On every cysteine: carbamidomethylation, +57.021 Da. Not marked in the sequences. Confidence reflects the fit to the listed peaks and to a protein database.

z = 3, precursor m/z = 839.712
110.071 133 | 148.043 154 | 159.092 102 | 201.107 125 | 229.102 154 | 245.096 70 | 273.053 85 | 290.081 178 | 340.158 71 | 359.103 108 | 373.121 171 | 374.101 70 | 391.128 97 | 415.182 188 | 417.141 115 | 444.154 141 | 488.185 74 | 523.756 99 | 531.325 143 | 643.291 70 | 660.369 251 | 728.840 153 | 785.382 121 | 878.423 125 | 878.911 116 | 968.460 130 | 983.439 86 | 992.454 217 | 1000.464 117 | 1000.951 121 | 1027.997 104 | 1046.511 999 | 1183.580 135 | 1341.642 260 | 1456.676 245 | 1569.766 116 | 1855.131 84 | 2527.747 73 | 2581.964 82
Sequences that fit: {"CNTAAPM(+15.99)WLN(+0.98)GTHPSSDEGIVSR": "moderate", "CNTAAP(+15.99)MWLN(+0.98)GTHPSSDEGIVSR": "very weak"}
The doubt is over which residue is modified.
Ion assignments for the first candidate: 110.07 = H immonium, 159.09 = W immonium, 245.10 = internal-PM(+15.99), 359.10 = b3-17, 415.18 = internal-DEGI, 523.76 = y10^2, 531.33 = y5, 660.37 = y6, 728.84 = y14^2, 785.38 = y15^2, 878.42 = y16^2, 1000.46 = y18^2, 1046.51 = y10, 1183.58 = y11, 1341.64 = y13, 1456.68 = y14, 1569.77 = y15

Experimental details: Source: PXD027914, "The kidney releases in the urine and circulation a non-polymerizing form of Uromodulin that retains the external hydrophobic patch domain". Species of origin: Homo sapiens. Conditions of this sample: material: urine; method: Orbitrap Exploris 480, FAIMS 3 compensation voltages, 180 min gradient. Proteins were digested with trypsin. Peptide fragmentation: HCD.